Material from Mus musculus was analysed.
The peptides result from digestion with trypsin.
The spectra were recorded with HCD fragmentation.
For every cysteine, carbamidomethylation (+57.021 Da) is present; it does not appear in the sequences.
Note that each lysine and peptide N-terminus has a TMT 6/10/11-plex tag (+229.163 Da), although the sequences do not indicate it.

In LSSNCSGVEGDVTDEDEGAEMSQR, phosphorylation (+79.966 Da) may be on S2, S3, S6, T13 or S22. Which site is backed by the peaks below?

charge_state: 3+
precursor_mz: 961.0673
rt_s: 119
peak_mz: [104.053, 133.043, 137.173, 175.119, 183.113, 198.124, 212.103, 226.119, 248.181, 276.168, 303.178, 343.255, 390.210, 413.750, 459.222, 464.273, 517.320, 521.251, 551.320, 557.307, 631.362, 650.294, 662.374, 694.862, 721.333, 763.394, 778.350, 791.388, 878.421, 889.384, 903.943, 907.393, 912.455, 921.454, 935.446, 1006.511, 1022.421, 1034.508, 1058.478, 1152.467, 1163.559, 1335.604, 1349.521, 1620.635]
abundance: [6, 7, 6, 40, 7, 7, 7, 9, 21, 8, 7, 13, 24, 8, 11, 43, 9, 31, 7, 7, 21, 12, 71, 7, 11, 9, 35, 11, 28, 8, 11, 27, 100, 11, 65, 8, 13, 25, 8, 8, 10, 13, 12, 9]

Result: site T13, LSSNCSGVEGDVT(+79.97)DEDEGAEMSQR. Checked against b6 at 878.421, b7 at 935.446 and b8 at 1034.508: T13 fits, no fit for S6. Fits T13, not S22: y4 at 521.251, y7 at 778.350 and y8 at 907.393. Evidence: b6 at 878.421, b7 at 935.446 and b8 at 1034.508. Fits T13. Does not fit S3.

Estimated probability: 99%
Assigned peaks: {"b7": 935.446, "y1": 175.119, "y7": 778.350, "y4": 521.251, "b6": 878.421, "y8": 907.393, "b8": 1034.508, "y3": 390.210, "b4": 631.362, "b11": 1335.604, "y9": 1022.421, "b1": 343.255, "y5": 650.294, "y12-H3PO4": 1349.521, "y6": 721.333, "b5": 791.388, "b9": 1163.559, "b3": 517.320, "a5": 763.394, "y15-H3PO4": 1620.635, "y8-H2O": 889.384, "y2": 303.178, "imm(C(cam))": 133.043, "imm(M)": 104.053}